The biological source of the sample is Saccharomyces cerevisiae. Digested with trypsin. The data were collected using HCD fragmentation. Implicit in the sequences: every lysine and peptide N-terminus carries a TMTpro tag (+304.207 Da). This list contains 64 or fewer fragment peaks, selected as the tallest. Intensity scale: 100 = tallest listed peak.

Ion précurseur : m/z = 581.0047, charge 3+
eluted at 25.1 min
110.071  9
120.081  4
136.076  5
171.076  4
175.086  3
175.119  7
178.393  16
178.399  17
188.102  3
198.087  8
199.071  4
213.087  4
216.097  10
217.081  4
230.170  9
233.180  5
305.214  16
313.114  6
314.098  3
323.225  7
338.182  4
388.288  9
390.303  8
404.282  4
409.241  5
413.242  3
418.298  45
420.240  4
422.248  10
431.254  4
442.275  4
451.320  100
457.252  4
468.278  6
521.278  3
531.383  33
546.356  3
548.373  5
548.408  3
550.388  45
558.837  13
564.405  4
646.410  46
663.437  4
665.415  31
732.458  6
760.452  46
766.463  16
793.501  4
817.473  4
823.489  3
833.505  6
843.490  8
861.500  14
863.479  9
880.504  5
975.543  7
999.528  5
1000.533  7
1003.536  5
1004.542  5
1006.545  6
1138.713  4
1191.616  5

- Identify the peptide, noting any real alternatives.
  - LLDNTNTDVK (firm)

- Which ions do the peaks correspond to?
    188.102 internal-NT-CO
  198.087 internal-NT-H2O
  199.071 internal-TD-H2O
  216.097 internal-NT
  217.081 internal-TD
  305.214 tag ion
  390.303 a(1)
  418.298 b(1)
  451.320 y(1)
  531.383 b(2)
  550.388 y(2)
  646.410 b(3)
  665.415 y(3)
  732.458 a(4)
  760.452 b(4)
  766.463 y(4)
  833.505 a(5)
  843.490 b(5)-H2O
  861.500 b(5)
  863.479 y(5)-NH3
  880.504 y(5)
  975.543 b(6)
  1191.616 b(8)

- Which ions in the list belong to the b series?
  b1, b2, b3, b4, b5, b6 and b8.

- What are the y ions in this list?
  y1, y2, y3, y4 and y5.